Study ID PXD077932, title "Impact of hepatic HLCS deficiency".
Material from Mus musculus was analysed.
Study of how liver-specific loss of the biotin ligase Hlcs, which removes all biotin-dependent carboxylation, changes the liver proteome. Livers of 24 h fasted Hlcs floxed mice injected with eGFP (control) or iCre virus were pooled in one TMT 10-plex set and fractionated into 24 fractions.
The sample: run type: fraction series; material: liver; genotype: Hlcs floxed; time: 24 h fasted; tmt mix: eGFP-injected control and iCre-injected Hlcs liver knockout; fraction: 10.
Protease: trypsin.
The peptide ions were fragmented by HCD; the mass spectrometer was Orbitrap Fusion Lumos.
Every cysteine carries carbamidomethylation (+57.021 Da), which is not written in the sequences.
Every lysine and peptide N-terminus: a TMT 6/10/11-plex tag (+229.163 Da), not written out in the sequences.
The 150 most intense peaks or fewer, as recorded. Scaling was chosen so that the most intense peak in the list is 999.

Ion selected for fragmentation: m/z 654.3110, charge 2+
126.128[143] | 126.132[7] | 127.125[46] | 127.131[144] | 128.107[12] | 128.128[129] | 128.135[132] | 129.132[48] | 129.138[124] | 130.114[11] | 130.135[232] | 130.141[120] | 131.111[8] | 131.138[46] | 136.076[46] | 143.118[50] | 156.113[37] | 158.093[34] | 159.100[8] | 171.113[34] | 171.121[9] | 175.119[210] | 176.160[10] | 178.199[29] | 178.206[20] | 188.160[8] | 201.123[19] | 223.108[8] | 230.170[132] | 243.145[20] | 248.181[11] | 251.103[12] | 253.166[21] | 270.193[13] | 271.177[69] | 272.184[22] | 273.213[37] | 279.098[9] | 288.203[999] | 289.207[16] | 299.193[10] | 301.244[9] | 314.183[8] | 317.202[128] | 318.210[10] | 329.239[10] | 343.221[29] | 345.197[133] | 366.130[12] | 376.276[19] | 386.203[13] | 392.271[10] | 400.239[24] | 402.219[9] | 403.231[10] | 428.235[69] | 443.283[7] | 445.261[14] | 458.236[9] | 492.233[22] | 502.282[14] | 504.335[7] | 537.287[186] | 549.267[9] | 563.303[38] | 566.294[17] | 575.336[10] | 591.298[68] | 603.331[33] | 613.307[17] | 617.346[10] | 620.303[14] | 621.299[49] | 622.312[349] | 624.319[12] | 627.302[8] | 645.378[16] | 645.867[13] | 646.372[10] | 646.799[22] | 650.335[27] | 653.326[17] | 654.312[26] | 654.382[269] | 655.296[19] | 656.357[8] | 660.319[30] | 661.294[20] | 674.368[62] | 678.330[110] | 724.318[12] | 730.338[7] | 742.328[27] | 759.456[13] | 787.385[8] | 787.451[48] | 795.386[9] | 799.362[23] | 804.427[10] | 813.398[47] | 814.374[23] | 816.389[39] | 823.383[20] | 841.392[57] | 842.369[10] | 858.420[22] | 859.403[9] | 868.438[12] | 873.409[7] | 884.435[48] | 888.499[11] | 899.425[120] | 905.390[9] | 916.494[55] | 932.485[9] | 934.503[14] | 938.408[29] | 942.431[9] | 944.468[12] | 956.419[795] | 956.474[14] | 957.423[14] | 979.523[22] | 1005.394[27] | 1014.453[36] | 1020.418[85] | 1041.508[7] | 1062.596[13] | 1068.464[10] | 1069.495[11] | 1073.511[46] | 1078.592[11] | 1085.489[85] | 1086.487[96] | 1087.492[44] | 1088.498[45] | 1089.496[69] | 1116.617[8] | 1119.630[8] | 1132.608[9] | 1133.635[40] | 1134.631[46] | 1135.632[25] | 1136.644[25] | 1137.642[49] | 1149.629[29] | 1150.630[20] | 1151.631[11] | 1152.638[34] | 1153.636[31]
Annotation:
288.20 → y2
956.42 → b6-64
622.31 → prec-64(2+)
130.14 → tag reporter
175.12 → y1
127.13 → tag reporter
126.13 → tag reporter
345.20 → b1
128.14 → tag reporter
230.17 → whole tag
128.13 → tag reporter
317.20 → a1
129.14 → tag reporter
130.14 → tag reporter
899.43 → y7-64
678.33 → b4-64
1020.42 → b6
271.18 → y2-17
428.24 → b2-64
591.30 → b3-64
841.39 → b5-64
129.13 → tag reporter
127.13 → tag reporter
131.14 → tag reporter
136.08 → imm Y
816.39 → y6
158.09 → y1-17
742.33 → b4
654.31 → prec(2+)
799.36 → y6-17
492.23 → b2
566.29 → y4
289.21 → y2 13C
957.42 → b6-64 13C
386.20 → y3-17
270.19 → y2-18
724.32 → b4-18
366.13 → internal-SYD
403.23 → y3
549.27 → y4-17
905.39 → b5
627.30 → a3
126.13 → tag reporter
First choice: DM(ox)YSYDIR (confident)
Modifications: oxidation on M2; Mass error: +0.6 ppm; Cleavages seen: 6 of 7; Source protein: Sarcosine dehydrogenase, mitochondrial (Sardh, Q99LB7)